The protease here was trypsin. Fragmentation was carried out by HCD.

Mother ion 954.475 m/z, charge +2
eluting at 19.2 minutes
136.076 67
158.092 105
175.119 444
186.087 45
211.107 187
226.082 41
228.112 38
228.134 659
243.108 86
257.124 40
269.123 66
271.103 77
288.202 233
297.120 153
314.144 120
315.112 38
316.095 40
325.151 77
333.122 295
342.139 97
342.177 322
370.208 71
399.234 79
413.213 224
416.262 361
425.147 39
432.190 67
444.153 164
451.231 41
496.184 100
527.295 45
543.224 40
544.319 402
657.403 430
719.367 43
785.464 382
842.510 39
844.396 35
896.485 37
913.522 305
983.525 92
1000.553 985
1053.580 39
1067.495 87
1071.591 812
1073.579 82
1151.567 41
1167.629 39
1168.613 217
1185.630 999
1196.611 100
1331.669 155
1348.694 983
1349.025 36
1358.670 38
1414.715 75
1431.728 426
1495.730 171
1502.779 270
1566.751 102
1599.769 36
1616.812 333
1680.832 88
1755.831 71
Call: VQNAM(+15.99)YNASQQLQQIR (99%)
PTMs: oxidation on M5
Monoisotopic mass: 1906.9319 Da
Share of listed intensity explained: 84%
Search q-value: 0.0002
Measured neutral mass: 1906.935 Da
Fragment matches:
175.12 y1
288.20 y2
416.26 y3
544.32 y4
657.40 y5
785.46 y6
913.52 y7
1000.55 y8
1071.59 y9
1185.63 y10
1348.69 y11
1495.73 y12
228.13 b2
342.18 b3
413.21 b4
158.09 y1-NH3
399.23 y3-NH3
527.30 y4-NH3
983.53 y8-NH3
1053.58 y9-H2O
1167.63 y10-H2O
1168.61 y10-NH3
1331.67 y11-NH3
1431.73 y12-CH4SO
1616.81 y14-CH4SO
211.11 b2-NH3
325.15 b3-NH3
543.22 b5-NH3
844.40 b8-CH4SO
186.09 int NA
243.11 int QN
257.12 int QQ
314.14 int QNA
333.12 int NAM(+15.99)
370.21 int QQL
425.15 int M(+15.99)YN
496.18 int NAM(+15.99)Y
136.08 immonium Y